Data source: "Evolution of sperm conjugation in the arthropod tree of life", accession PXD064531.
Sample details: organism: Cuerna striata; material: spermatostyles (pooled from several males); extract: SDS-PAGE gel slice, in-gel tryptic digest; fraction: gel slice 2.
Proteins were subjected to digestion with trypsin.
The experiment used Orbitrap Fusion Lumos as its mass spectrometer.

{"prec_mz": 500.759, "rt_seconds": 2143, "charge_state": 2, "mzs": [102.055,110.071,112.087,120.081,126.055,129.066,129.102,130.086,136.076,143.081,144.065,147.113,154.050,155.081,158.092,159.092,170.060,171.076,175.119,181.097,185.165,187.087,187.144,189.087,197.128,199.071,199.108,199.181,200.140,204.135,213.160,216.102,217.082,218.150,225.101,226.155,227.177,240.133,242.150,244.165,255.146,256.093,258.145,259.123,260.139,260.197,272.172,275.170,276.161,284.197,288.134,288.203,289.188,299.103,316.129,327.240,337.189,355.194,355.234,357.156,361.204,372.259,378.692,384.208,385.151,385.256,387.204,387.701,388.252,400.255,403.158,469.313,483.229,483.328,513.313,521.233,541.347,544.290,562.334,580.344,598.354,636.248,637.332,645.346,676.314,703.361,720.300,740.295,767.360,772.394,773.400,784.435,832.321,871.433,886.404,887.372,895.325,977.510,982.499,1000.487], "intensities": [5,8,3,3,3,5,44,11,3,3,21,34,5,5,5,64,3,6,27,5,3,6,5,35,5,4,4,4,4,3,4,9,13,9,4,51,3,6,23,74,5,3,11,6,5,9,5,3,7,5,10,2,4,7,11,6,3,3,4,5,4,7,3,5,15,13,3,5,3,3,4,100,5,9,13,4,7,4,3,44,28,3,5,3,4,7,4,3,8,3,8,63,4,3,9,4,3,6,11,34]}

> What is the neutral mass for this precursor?
Applying (m/z − 1.00728) × 2 yields 999.503 Da.

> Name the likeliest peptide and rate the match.
  DTWEPKPK (near certain)

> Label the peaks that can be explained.
y1 (147.113) | y2 (244.165) | y3 (372.259) | y4 (469.313) | y5 (598.354) | y6 (784.435) | b2 (217.082) | b3 (403.158) | y1-H2O (129.102) | y1-NH3 (130.086) | y2-H2O (226.155) | y3-NH3 (355.234) | y5-H2O (580.344) | y6-NH3^2+ (384.208) | b2-H2O (199.071) | b3-H2O (385.151) | a2 (189.087) | internal-TW-CO (260.139) | internal-TW (288.134) | internal-WE (316.129) | imm. E (102.055) | imm. W (159.092)

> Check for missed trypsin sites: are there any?
Zero missed sites.

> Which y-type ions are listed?
y1, y2, y3, y4, y5 and y6.

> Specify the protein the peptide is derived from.
NADH dehydrogenase [ubiquinone] 1 alpha subcomplex subunit 6 (g.12955, A0A1B6EMT6, Cuerna arida), residues 107 to 114.

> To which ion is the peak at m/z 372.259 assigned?
m/z 372.259 is due to y3, that is, the last 3 residues (KPK), charge 1+.